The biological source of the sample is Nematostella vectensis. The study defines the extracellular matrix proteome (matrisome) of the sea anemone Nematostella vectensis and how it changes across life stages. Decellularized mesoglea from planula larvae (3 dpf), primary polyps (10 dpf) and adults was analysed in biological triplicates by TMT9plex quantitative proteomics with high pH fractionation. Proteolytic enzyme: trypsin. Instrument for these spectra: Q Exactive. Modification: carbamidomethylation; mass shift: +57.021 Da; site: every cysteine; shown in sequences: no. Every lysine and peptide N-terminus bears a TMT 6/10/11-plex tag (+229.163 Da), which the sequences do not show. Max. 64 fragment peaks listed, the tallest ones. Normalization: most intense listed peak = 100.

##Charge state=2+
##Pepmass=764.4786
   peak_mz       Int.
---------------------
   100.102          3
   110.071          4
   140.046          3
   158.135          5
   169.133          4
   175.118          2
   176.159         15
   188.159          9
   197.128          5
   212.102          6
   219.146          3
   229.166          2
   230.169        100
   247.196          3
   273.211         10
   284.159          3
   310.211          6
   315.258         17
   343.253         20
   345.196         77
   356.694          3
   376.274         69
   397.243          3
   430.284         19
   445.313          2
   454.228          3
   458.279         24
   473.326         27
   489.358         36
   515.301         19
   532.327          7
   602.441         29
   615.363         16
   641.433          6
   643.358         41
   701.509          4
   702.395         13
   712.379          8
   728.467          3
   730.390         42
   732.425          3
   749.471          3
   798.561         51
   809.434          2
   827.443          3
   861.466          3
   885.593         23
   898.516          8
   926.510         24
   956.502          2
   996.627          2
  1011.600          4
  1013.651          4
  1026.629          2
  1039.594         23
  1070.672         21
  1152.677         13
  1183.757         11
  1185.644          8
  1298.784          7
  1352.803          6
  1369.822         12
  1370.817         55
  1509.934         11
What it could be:
1) DIGQSPVLLK - confident
Monoisotopic mass: 1526.9438 Da; Precursor error: -0.7 ppm; Bond coverage: 9 of 9; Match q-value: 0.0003; Precursor neutral mass: 1526.943 Da; Residues the ladder does not order: none
Assigned peaks: 169.133 = int. PV-CO; 197.128 = int. PV; 230.169 = whole tag; 284.159 = int. SPV; 310.211 = int. PVL; 345.196 = b1; 376.274 = y1; 397.243 = int. SPVL; 430.284 = a2; 458.279 = b2; 489.358 = y2; 515.301 = b3; 602.441 = y3; 615.363 = a4; 643.358 = b4; 701.509 = y4; 702.395 = a5; 712.379 = b5-H2O; 730.390 = b5; 798.561 = y5; 809.434 = b6-H2O; 827.443 = b6; 885.593 = y6; 898.516 = a7; 926.510 = b7; 996.627 = y7-NH3; 1011.600 = a8; 1013.651 = y7; 1039.594 = b8; 1070.672 = y8; 1152.677 = b9; 1183.757 = y9